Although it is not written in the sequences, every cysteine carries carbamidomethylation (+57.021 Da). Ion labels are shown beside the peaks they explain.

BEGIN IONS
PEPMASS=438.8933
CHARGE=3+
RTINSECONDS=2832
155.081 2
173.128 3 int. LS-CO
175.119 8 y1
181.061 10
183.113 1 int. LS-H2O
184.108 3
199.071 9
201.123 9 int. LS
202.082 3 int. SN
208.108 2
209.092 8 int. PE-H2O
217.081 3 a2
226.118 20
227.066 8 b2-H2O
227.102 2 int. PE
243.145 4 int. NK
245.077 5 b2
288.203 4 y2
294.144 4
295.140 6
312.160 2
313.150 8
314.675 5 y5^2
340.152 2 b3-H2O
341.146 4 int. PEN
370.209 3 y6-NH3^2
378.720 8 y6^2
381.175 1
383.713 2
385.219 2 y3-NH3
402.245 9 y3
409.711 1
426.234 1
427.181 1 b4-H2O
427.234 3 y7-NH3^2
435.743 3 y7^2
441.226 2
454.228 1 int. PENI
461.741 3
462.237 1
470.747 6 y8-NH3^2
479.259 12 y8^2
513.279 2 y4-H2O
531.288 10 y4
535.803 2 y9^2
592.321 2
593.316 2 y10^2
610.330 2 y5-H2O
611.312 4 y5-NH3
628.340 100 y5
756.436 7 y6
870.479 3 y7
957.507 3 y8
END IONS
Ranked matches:
* EDLSNKPENIR [0.99]
Molecular formula: C54H91N17O21
Calculated mass: 1313.6575 Da
Precursor mass error: +0.4 ppm
Matched intensity: 76%
Bonds covered: 10 of 10
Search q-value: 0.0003
Measured neutral mass: 1313.658 Da

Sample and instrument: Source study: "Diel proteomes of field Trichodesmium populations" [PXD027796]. Sample details: organism: Trichodesmium; material: colonies of mixed morphology; setting: open ocean surface, subtropical Atlantic; extract: SDS protein extract, tryptic digest. Cleaved with trypsin. Mass spectrometer used: Q Exactive HF.